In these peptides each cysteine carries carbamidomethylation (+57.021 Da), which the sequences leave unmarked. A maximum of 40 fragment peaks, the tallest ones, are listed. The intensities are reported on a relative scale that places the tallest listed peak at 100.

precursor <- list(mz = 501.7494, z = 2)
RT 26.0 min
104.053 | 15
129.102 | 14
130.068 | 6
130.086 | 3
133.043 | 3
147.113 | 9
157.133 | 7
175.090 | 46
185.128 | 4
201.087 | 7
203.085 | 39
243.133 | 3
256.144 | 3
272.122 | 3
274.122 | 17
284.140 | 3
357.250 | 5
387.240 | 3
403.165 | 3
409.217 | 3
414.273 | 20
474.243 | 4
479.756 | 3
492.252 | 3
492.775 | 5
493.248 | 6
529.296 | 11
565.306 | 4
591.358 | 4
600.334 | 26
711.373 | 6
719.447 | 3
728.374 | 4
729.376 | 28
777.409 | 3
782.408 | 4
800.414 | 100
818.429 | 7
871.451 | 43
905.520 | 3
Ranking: {"MAAEADGPLK": "firm, 99%"}
Elemental formula: C42H71N11O15S
Monoisotopic mass: 1001.4852 Da
Precursor error: -0.9 ppm
Share of listed intensity explained: 83%
Bond coverage: 8 of 9
Measured neutral mass: 1001.484 Da
Stretches of unproven order: P8-L9
Fragment ions: 104.053 = immonium M | 129.102 = y1-H2O | 130.086 = y1-NH3 | 147.113 = y1 | 175.090 = a2 | 201.087 = AE internal | 203.085 = b2 | 256.144 = y5-H2O²⁺ | 272.122 = AAE internal | 274.122 = b3 | 357.250 = y3 | 403.165 = b4 | 414.273 = y4 | 529.296 = y5 | 600.334 = y6 | 711.373 = y7-H2O | 729.376 = y7 | 782.408 = y8-H2O | 800.414 = y8 | 871.451 = y9

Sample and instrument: The fragments were produced by HCD. These are synthetic peptides, not a digest.